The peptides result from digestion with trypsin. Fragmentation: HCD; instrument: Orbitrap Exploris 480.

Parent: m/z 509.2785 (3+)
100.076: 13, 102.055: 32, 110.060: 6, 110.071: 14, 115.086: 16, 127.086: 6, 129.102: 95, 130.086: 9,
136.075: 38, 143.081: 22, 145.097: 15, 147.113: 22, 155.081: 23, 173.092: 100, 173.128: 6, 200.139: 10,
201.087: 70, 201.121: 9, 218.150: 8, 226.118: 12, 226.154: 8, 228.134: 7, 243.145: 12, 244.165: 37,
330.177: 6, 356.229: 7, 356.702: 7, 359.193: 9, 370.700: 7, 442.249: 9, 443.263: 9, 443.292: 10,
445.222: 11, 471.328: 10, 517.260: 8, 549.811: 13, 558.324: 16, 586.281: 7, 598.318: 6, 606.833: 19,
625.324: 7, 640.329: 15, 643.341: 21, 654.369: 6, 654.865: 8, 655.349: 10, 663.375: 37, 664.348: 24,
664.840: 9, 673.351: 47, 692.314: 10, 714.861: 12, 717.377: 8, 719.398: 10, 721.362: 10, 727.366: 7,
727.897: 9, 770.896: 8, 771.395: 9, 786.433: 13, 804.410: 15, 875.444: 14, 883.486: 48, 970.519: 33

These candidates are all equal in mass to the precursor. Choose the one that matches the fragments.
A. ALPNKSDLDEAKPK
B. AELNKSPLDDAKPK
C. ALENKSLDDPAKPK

Answer: B

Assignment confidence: near certain
Annotated peaks: 102.06 = imm(E); 129.10 = y1-H2O+; 130.09 = y1-NH3+; 147.11 = y1+; 173.09 = a2+; 200.14 = int(AK); 201.09 = b2+; 226.15 = y2-H2O+; 228.13 = int(LN); 243.15 = int(NK); 244.17 = y2+; 330.18 = int(NKS); 356.23 = int(LNK); 370.70 = b7++; 442.25 = y8++; 443.26 = int(LNKS); 443.29 = y4+; 549.81 = y10++; 558.32 = y5+; 598.32 = y11-NH3++; 606.83 = y11++; 625.32 = b6-H2O+; 640.33 = int(PLDDAK); 643.34 = b6+; 654.37 = y12-H2O++; 654.87 = y12-NH3++; 663.38 = y12++; 673.35 = y6+; 727.90 = y13++; 786.43 = y7+; 883.49 = y8+; 970.52 = y9+